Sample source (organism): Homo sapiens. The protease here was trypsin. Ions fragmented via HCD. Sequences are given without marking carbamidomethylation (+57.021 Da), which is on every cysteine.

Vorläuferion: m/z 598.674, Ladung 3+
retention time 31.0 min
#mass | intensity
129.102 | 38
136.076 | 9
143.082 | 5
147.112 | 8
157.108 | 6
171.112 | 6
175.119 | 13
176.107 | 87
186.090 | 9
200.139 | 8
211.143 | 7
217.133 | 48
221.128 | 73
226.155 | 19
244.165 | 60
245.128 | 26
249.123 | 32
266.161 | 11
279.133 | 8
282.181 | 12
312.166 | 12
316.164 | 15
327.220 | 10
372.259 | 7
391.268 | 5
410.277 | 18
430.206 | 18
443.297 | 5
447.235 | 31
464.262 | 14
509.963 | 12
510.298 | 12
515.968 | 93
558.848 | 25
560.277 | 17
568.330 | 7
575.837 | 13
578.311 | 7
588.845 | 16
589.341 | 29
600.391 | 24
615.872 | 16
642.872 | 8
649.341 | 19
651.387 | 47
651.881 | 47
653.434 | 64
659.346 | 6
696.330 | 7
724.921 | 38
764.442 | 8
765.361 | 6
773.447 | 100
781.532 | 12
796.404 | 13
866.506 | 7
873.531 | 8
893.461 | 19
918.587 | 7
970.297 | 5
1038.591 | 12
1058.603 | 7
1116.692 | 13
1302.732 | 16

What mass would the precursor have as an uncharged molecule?
1793.000 Da; that is (m/z − 1.00728) times 3.

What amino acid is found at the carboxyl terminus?
Lysine [K].

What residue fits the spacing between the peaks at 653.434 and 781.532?
Gap 128.098: lysine (K), residue mass 128.095.

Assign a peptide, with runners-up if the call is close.
FTPFANPTHKPLAKPK, very strong, 99%

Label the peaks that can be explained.
773.447 -> y14^2; 515.968 -> y14^3; 221.128 -> a2; 653.434 -> y6; 244.165 -> y2; 651.387 -> y12^2; 724.921 -> y13^2; 129.102 -> y1-H2O; 249.123 -> b2; 558.848 -> y10^2; 226.155 -> y2-H2O; 410.277 -> int. KPLA; 430.206 -> int. PFAN; 615.872 -> y11^2; 316.164 -> int. PFA; 464.262 -> int. PTHK; 1116.692 -> y10; 781.532 -> y7; 282.181 -> int. PLA; 327.220 -> y6^2; 642.872 -> y12-NH3^2; 764.442 -> y14-H2O^2; 147.112 -> y1; 372.259 -> y3; 918.587 -> y8; 443.297 -> y4; 391.268 -> y7^2